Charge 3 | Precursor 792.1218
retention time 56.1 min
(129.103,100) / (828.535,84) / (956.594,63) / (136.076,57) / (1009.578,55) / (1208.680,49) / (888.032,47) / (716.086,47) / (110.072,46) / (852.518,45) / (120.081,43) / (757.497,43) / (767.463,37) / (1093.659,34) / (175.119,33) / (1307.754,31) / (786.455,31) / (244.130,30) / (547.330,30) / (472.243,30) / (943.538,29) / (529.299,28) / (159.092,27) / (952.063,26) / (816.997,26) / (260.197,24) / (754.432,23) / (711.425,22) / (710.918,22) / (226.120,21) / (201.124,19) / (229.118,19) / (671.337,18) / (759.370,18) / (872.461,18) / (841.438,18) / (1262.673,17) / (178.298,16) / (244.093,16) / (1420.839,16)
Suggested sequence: LDKDQAAVLLVDHQAGLLSLVR - almost certain, 99%
Intensity explained: 73%
Measured neutral mass: 2373.344 Da
Stretches of unproven order: G16-V21
Labelled peaks: 828.535: y8, 956.594: y9, 1009.578: y19++, 1208.680: y11, 888.032: y17++, 716.086: y20+++, 110.072: imm H, 852.518: y16++, 757.497: y7, 767.463: y14++, 1093.659: y10, 175.119: y1, 1307.754: y12, 786.455: precursor-NH3+++, 244.130: internal DK, 547.330: y10++, 472.243: b4, 943.538: y18-NH3++, 952.063: y18++, 816.997: y15++, 754.432: y21+++, 711.425: y13++ M+1, 710.918: y13++, 201.124: a2, 229.118: b2, 671.337: b6, 841.438: b8, 244.093: internal DQ, 1420.839: y13

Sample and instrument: Protein cleavage by trypsin. Instrument: Orbitrap Fusion Lumos (fragmentation by HCD).